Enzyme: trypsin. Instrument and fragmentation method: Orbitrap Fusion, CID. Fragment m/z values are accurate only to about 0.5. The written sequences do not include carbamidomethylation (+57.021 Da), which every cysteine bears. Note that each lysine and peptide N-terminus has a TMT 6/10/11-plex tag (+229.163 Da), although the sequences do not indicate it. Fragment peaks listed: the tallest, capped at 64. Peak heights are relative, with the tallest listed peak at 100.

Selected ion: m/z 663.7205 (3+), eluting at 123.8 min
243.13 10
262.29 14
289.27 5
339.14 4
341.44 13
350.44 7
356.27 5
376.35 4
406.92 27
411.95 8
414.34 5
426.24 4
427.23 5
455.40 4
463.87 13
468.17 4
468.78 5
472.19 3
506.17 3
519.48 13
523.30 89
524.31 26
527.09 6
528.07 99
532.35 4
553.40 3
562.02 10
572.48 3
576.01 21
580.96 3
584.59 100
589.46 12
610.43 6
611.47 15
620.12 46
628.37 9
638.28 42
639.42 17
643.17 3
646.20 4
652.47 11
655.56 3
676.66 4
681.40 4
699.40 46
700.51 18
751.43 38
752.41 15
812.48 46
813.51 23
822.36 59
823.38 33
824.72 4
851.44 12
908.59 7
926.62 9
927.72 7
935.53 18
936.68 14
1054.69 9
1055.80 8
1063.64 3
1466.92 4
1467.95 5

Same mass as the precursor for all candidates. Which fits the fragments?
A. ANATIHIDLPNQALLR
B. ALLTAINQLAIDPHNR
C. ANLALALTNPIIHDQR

Option B, ALLTAINQLAIDPHNR. Matched b and y ions stand at 6 for A, 25 for B and 2 for C.

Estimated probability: 99%
Fragment annotation:
262.29	y4²⁺
289.27	y2
376.35	y6²⁺
406.92	b6²⁺
414.34	b2
426.24	y3
463.87	b7²⁺
468.17	y8²⁺
506.17	y4-NH3
523.30	y4
524.31	y4 isotope
528.07	b8²⁺
532.35	y9²⁺
584.59	b9²⁺
589.46	y10²⁺
610.43	b4-H2O
620.12	b10²⁺
628.37	b4
638.28	y5
639.42	y5 isotope
676.66	b11²⁺
699.40	b5
700.51	b5 isotope
751.43	y6
752.41	y6 isotope
812.48	b6
813.51	b6 isotope
822.36	y7
823.38	y7 isotope
851.44	b14²⁺
908.59	b7-H2O
926.62	b7
935.53	y8
1054.69	b8
1055.80	b8 isotope
1063.64	y9
1466.92	b12